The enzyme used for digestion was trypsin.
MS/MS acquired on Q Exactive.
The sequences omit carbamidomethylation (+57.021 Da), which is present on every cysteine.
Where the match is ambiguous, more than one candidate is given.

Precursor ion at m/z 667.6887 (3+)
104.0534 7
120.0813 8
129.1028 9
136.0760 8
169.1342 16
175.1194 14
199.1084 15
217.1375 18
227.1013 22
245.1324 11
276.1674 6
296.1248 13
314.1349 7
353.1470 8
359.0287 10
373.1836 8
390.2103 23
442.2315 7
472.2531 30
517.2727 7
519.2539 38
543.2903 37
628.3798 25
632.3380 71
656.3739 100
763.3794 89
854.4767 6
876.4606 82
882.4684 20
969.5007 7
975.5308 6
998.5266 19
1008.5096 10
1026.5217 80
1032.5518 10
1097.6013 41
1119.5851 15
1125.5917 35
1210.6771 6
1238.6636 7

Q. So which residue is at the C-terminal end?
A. The residue is arginine (R).

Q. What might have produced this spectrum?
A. SRIDALPESGVLMLENTR
Estimated probability: 99%
Also possible: none close

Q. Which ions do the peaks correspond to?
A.
- 104.0534: imm(M)
- 175.1194: y1
- 199.1084: int PE-CO
- 217.1375: int LM-CO
- 227.1013: int PE
- 245.1324: int LM
- 276.1674: y2
- 296.1248: int PES-H2O
- 314.1349: int PES
- 373.1836: y3-NH3
- 390.2103: y3
- 472.2531: b4
- 519.2539: y4
- 543.2903: b5
- 628.3798: a6
- 632.3380: y5
- 656.3739: b6
- 763.3794: y6
- 854.4767: a8
- 876.4606: y7
- 882.4684: b8
- 969.5007: b9
- 975.5308: y8
- 998.5266: a10
- 1008.5096: b10-H2O
- 1026.5217: b10
- 1032.5518: y9
- 1097.6013: a11
- 1119.5851: y10
- 1125.5917: b11

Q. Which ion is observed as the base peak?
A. At m/z 656.3739: b6, corresponding to the first 6 residues (SRIDAL), charge 1+.

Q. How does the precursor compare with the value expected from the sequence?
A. The theoretical m/z is 667.6860, which gives an error of +4.1 ppm.